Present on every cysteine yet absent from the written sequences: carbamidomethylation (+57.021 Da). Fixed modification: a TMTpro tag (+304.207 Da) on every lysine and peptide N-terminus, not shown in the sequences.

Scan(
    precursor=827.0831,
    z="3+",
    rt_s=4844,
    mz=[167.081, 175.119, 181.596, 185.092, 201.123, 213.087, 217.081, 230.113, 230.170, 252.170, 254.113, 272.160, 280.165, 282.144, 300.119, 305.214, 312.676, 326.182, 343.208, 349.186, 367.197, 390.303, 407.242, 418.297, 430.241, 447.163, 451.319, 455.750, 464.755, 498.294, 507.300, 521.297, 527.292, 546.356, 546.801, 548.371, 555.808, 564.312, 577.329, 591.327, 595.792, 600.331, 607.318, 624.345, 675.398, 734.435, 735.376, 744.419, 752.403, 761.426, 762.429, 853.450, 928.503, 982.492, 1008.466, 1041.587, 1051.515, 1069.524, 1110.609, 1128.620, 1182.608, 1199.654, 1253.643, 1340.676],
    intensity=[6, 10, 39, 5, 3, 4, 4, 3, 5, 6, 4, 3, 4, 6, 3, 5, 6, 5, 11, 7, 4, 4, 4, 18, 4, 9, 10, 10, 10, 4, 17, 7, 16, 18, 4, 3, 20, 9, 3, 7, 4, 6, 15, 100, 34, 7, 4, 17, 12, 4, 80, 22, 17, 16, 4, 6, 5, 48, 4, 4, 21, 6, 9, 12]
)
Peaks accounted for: 175.12 is y(1) +R, 343.21 is y(3) +PA, 430.24 is y(4) +S, 527.29 is y(5) +P, 624.35 is y(6) +P, 312.68 is y(6) 2+, 752.40 is y(7) +Q, 853.45 is y(8) +T, 982.49 is y(9) +E, 1069.52 is y(10) +S, 1182.61 is y(11) +L, 1253.64 is y(12) +A, 1340.68 is y(13) +S, 418.30 is b(1) +L, 546.36 is b(2) +Q, 675.40 is b(3) +E, 762.43 is b(4) +S, 326.18 is y(3)-NH3, 607.32 is y(6)-NH3, 735.38 is y(7)-NH3, 1051.52 is y(10)-H2O, 744.42 is b(4)-H2O, 928.50 is b(6)-H3PO4, 1008.47 is b(6)-H2O, 1041.59 is b(7)-H3PO4, 1128.62 is b(8)-H3PO4, 1199.65 is b(9)-H3PO4, 390.30 is a(1), 734.44 is a(4), 167.08 is int(SP-H2O), 185.09 is int(SP), 201.12 is int(LS), 217.08 is int(ES), 230.11 is int(TQ), 272.16 is int(LSA), 282.14 is int(PPS), 305.21 is whole tag
Sequence: LQESPS[+79.9663]LSALSETQPPSPAR (confidence 80%) / LQES[+79.9663]PSLSALSETQPPSPAR (confidence 15%)
Protein match: Striated muscle-specific serine/threonine-protein kinase (Speg, Q62407)
Protein's organism: Mus musculus

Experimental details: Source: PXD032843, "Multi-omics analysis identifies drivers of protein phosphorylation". The sample material stems from Mus musculus. The study asks which genetic factors drive protein phosphorylation across genetically diverse mice. Heart, kidney and liver from one male and one female mouse of each of 58 Collaborative Cross strains were profiled for proteins, phosphopeptides and transcripts. Phosphorylation QTL were mapped and mediation analysis identified kinases and other regulators. Each run is a TMT multiplex of many mice. Digest: trypsin. Fragmentation by HCD.